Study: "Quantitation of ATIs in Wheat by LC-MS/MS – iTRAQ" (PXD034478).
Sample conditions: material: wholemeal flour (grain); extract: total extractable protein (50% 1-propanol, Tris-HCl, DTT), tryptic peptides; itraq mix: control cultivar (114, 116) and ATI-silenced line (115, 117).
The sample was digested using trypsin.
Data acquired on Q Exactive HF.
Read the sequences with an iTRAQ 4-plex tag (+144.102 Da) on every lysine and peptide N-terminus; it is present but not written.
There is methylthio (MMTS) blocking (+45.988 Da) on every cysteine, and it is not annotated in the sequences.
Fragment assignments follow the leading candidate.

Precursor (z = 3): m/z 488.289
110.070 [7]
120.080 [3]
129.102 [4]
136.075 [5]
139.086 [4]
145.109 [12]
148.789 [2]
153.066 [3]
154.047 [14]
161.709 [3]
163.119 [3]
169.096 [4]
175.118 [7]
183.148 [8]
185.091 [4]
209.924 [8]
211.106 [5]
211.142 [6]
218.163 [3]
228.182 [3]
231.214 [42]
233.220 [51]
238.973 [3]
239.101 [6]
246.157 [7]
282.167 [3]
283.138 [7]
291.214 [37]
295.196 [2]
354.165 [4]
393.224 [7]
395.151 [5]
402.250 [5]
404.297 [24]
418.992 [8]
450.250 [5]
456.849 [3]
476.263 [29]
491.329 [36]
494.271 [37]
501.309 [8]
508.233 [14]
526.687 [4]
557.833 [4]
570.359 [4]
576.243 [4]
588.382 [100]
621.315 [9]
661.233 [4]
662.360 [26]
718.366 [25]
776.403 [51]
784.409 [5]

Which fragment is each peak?
- y1, 291.214
- y2, 404.297
- y3, 491.329
- y4, 588.382
- b1, 246.157
- b2, 393.224
- b3, 494.271
- b5, 662.360
- b6, 776.403
- b3-H2O, 476.263
- a1, 218.163
- int PA, 169.096
- int PS, 185.091
- int PAN, 283.138
- Imm-F, 120.080
- tag ion, 145.109

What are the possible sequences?
#1 TFTPANVPSLK, very high

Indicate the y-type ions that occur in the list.
y1, y2, y3 and y4.